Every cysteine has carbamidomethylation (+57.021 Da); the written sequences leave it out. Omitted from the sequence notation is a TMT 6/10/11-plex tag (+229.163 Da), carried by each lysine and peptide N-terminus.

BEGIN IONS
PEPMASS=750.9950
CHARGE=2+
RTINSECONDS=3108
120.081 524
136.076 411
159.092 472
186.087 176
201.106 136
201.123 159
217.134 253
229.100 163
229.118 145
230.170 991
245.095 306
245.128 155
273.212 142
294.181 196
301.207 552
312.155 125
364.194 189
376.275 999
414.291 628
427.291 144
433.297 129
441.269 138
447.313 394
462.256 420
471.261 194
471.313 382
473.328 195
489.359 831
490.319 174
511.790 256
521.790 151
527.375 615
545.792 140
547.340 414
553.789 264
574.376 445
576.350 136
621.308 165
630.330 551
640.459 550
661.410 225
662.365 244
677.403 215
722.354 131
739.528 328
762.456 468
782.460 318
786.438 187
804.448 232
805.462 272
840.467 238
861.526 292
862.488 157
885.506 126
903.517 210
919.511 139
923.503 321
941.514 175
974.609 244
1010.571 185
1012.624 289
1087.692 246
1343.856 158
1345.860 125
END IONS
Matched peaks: 376.28 y(1)+, 230.17 whole tag, 489.36 y(2)+, 414.29 b(2)+, 527.38 b(3)+, 301.21 b(1)+, 640.46 b(4)+, 762.46 y(5)+, 739.53 b(5)+, 861.53 y(6)+, 1012.62 b(8)+, 1087.69 y(8)+, 974.61 y(7)+, 661.41 y(4)+, 427.29 int(LLVT), 273.21 a(1)+
Interpretation: AILLVTGDLK, firm
Molecular formula: C64[13C]8H127N13[15N]2O18; Share of listed intensity explained: 40%; Backbone bonds with an ion: 8 of 9; Neutral mass: 1499.975 Da; Order taken from the database: G7-D8
Further peaks fit a co-eluting peptide: MITAGTVPFPM(ox)LSDGGGK (3+, m/z 751.74): 433.30 y(2)+, 490.32 y(3)+, 547.34 y(4)+, 662.37 y(5)+, 804.45 b(6)+, 862.49 y(7)+, 903.52 b(7)+

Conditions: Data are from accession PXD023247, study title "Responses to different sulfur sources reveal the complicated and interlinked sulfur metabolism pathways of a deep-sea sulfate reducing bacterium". The sample was taken from Oceanidesulfovibrio marinus. The sample: run type: fraction series; strain: CS1; material: cells. Protein cleavage by trypsin. Acquired on Q Exactive Plus with HCD.